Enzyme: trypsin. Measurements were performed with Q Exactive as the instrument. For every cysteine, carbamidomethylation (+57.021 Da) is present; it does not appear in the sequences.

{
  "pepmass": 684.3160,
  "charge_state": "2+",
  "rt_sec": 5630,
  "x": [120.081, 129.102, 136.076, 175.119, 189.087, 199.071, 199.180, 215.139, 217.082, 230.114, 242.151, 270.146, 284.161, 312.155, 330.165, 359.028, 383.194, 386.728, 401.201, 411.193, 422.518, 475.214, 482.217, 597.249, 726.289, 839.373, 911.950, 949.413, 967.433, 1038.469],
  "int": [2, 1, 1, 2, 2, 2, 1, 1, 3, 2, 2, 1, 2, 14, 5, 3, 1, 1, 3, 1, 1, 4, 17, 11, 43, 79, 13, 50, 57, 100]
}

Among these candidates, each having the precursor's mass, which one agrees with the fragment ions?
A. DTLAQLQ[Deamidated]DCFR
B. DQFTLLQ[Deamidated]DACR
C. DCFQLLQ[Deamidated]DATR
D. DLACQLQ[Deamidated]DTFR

DTLAQLQ[Deamidated]DCFR, choice A.

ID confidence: almost certain
Fragment assignments: {"175.119": "y1", "482.217": "y3", "597.249": "y4", "726.289": "y5", "839.373": "y6", "967.433": "y7", "1038.469": "y8", "217.082": "b2", "330.165": "b3", "401.201": "b4", "949.413": "y7-18", "475.214": "y7-18^2+", "199.071": "b2-18", "312.155": "b3-18", "383.194": "b4-18", "189.087": "a2", "215.139": "int. TL", "242.151": "int. QL", "120.081": "imm. F"}